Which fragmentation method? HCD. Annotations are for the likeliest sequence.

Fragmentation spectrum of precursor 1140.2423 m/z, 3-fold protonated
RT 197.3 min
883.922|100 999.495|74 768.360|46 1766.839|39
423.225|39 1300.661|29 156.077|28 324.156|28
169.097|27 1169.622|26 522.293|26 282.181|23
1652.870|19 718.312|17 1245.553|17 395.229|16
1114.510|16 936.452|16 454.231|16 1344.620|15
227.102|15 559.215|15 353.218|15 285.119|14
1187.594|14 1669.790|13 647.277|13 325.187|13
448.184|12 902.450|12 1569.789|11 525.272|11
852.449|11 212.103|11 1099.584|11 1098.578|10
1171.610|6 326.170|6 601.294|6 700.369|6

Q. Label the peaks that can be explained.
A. 156.077 = y1 | 169.097 = int PA | 212.103 = int PN | 227.102 = int PE | 282.181 = int PAL | 285.119 = y2 | 324.156 = int PPE | 325.187 = int PNL | 326.170 = int PEV | 353.218 = int PALA | 423.225 = int PPEV | 448.184 = y3 | 454.231 = int PNLE | 522.293 = int PPEVV | 559.215 = y4-NH3 | 601.294 = int PNLEF | 647.277 = y5 | 700.369 = int PNLEFV | 718.312 = y6 | 852.449 = b8 | 883.922 = y16^2 | 1098.578 = b10 | 1099.584 = b10 iso1 | 1114.510 = y10 | 1169.622 = b11 | 1245.553 = y11 | 1300.661 = b12 | 1344.620 = y12 | 1652.870 = b16 | 1669.790 = y15 | 1766.839 = y16

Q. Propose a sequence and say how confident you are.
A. LIGDPNLEFVAMPALAPPEVVMDPALAAQYEH
Reliability: almost certain

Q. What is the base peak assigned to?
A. That's y16^2 at m/z 883.922, in other words the last 16 residues (PPEVVMDPALAAQYEH), charge 2+.